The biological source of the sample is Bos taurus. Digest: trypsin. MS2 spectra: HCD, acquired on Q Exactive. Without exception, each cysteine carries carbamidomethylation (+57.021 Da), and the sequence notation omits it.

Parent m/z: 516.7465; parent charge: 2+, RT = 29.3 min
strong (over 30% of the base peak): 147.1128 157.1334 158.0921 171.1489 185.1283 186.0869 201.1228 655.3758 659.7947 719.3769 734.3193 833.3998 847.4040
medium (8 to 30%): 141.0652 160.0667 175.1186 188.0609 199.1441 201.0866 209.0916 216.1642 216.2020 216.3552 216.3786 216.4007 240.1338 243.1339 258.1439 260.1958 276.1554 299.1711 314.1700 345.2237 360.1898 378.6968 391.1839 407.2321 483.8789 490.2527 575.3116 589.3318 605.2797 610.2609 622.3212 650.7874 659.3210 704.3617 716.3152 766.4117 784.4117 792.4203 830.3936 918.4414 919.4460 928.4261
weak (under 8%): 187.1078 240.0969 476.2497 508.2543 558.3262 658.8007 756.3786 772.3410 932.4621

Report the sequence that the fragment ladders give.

Taking the precursor at m/z 516.7465 with its charge of 2+, we get a neutral mass of 1031.478 Da.

y ladder (C-terminus first), start = water + proton (19.018):
y1 147.1128: +128.0950 = K
y2 276.1554: +129.0426 = E
y3 391.1839: +115.0285 = D
y4 490.2527: +99.0688 = V
y5 605.2797: +115.0270 = D
y6 734.3193: +129.0396 = E
y7 847.4040: +113.0847 = L/I
y8 918.4414: +71.0374 = A
The gap from the last y ion to the whole peptide (MH+) is 114.04, which corresponds to N

From the N-terminus, the b series, with one proton (1.007) as its origin:
b2 186.0869: +185.0796 = possibly A + N, or G + Q
b3 299.1711: +113.0842 = L/I

The sequence assigned to this spectrum is NALEDVDEK, and its computed mass is 1031.477 Da. The masses do not tell L from I, so that choice is not read from the ladders.

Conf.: near certain, 99%
Peaks accounted for:
y1	147.1128
a2	158.0921
b2	186.0869
y2-H2O	258.1439
y2	276.1554
b3	299.1711
internal ALE	314.1700
y3	391.1839
y4	490.2527
y5	605.2797
y6-H2O	716.3152
y6	734.3193
y7	847.4040
y8	918.4414
Further peaks fit a co-eluting peptide: VVEESELAR, charge 2, m/z 516.27; its peaks: y1 175.1186, b2 199.1441, y5 575.3116, y6 704.3617, y7 833.3998, y8 932.4621